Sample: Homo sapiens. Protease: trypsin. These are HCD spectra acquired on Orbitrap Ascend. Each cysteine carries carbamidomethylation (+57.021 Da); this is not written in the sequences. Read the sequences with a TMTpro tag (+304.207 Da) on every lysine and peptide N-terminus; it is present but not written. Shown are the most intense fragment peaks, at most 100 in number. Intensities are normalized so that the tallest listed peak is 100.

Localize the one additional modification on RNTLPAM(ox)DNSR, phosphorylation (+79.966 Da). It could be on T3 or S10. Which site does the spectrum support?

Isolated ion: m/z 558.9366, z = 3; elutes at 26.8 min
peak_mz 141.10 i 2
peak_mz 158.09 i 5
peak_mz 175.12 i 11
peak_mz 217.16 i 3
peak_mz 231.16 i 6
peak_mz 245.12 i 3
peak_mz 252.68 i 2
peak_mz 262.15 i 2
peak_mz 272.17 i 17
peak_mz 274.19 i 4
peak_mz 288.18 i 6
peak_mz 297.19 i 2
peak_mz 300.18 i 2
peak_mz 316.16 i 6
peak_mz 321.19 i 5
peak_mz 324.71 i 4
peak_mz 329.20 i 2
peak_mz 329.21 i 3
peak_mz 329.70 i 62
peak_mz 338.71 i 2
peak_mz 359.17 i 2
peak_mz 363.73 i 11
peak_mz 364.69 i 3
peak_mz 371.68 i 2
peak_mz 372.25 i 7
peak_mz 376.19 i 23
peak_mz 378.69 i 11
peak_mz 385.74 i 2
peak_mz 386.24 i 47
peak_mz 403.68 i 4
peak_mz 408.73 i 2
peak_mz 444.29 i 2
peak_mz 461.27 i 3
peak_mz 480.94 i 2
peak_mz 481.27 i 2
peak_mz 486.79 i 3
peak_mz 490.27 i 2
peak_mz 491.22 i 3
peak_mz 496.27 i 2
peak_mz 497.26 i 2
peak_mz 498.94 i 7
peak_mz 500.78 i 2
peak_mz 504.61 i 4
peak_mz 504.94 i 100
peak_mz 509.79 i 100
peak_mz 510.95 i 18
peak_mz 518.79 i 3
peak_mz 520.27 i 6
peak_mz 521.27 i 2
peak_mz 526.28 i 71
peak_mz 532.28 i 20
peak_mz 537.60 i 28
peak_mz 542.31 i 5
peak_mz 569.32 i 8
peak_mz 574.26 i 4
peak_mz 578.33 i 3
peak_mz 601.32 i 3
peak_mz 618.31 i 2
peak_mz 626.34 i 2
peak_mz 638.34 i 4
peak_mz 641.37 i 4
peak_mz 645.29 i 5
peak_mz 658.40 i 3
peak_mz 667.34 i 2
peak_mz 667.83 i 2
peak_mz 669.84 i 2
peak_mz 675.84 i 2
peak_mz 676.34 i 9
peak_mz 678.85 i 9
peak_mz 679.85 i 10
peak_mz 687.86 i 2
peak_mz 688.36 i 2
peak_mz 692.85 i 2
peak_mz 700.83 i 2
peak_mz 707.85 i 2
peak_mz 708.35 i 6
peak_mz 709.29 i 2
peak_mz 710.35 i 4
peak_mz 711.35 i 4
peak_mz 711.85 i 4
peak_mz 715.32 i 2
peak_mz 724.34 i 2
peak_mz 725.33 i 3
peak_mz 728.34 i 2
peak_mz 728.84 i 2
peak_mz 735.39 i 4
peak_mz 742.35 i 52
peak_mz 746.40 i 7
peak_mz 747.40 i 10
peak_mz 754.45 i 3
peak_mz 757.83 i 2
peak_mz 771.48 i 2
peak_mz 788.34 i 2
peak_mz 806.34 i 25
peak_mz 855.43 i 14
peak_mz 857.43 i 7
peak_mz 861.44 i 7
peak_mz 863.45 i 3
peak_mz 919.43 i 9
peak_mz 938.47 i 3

y3 at 376.19, b3++ at 378.69 and y7 at 806.34 will fit T3 but will not fit S10. Site assignment: T3 (RNT(ph)LPAM(ox)DNSR).

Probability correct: 0.99
Annotated peaks: y1-NH3 158.09; y1 175.12; b1++ 231.16; y2-NH3 245.12; y2 262.15; b2++ 288.18; b3-H3PO4++ 329.70; y3-NH3 359.17; y7-CH4SO++ 371.68; y3 376.19; b3++ 378.69; b4-H3PO4++ 386.24; y7++ 403.68; y4 491.22; precursor-H3PO4+++ 526.28; precursor-CH4SO+++ 537.60; y5-CH4SO 574.26; b8-H3PO4++ 601.32; y6-CH4SO 645.29; b3-H3PO4 658.40; y6 709.29; y7-CH4SO 742.35; b4-H3PO4 771.48; y7-H2O 788.34; y7 806.34; y8-CH4SO 855.43; y8 919.43